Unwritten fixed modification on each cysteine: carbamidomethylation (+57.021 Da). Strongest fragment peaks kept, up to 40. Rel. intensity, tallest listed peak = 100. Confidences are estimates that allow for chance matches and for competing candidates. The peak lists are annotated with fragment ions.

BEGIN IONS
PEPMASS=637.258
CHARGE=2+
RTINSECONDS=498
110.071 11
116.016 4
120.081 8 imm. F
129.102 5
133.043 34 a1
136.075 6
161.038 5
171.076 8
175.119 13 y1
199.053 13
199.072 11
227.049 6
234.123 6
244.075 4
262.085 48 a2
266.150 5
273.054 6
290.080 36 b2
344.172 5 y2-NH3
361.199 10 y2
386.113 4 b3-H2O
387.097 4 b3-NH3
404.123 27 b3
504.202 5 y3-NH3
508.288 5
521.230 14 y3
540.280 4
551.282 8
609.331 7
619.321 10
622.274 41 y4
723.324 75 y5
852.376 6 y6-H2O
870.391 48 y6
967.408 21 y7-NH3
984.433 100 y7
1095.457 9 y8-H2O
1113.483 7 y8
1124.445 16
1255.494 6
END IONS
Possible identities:
* CENFTTCWR - 99%
Modifications: only the fixed ones; Matched intensity: 78%; Bond coverage: 8 of 8; Precursor neutral mass: 1272.501 Da

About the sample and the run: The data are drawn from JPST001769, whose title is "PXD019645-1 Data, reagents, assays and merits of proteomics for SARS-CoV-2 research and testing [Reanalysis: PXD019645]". The peptides result from digestion with trypsin. Acquired on Orbitrap Fusion Lumos.